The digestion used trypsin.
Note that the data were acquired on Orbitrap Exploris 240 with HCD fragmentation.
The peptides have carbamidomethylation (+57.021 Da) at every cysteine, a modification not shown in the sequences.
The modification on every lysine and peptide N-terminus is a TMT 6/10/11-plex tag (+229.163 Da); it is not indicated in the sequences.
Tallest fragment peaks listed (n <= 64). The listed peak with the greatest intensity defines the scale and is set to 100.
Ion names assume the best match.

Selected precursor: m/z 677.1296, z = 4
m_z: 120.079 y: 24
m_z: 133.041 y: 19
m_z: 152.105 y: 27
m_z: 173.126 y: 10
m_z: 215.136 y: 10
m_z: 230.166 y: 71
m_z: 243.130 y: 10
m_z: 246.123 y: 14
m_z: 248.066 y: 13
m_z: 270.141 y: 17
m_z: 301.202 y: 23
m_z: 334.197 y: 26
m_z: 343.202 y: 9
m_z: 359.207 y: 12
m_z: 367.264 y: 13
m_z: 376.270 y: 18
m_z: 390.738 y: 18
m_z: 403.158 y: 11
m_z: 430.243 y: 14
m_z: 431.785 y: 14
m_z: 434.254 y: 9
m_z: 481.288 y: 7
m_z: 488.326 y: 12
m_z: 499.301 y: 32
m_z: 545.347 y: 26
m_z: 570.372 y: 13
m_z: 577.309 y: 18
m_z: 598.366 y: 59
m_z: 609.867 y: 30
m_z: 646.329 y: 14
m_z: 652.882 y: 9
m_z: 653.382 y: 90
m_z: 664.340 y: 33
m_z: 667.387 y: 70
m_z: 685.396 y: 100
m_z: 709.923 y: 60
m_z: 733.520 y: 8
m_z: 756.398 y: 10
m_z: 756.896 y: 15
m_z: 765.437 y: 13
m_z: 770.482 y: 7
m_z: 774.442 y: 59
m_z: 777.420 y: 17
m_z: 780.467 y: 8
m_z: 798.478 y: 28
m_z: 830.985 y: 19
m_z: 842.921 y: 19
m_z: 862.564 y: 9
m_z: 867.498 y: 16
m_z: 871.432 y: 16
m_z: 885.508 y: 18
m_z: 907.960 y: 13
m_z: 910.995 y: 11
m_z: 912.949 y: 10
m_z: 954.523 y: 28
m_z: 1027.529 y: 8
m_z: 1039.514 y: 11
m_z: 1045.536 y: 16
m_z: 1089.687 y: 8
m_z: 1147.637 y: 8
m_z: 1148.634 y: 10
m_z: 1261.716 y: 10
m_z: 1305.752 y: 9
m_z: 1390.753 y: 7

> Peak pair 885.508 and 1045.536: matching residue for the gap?
Measured gap 160.028 versus residue mass 160.031: a match to cysteine (C) with carbamidomethylation.

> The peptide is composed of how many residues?
Residue count: 18.

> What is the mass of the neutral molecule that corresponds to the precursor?
The neutral mass is 2704.489 Da, from (m/z − 1.00728) × 4.

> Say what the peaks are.
y1 +K 376.270
y2 +K 733.520
y2²⁺ 367.264
y3 +E 862.564
y3²⁺ 431.785
y4²⁺ +L 488.326
y5 +N 1089.687
y5²⁺ 545.347
y6²⁺ +E 609.867
y7 +S 1305.752
y7²⁺ 653.382
y8²⁺ +L 709.923
y9²⁺ +E 774.442
y10²⁺ +L 830.985
y11²⁺ +C 910.995
b1 +A 301.202
b3 +PT 499.301
b4 +V 598.366
b5 +S 685.396
b6 +I 798.478
b7 +S 885.508
b8 +C 1045.536
y9-H2O²⁺ 765.437
b3-H2O 481.288
b5-H2O 667.387
b6-H2O 780.467
b7-H2O 867.498
b8-H2O 1027.529
a4 570.372
a6 770.482
internal LE-CO 215.136
internal LE 243.130
internal SC 248.066
internal CLE 403.158
imm. C(cam) 133.041
intact tag 230.166

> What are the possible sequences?
APTVSISCLELSENLEKK, probability 99%

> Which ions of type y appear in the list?
y1, y2, y3, y4, y5, y6, y7, y8, y9, y10 and y11.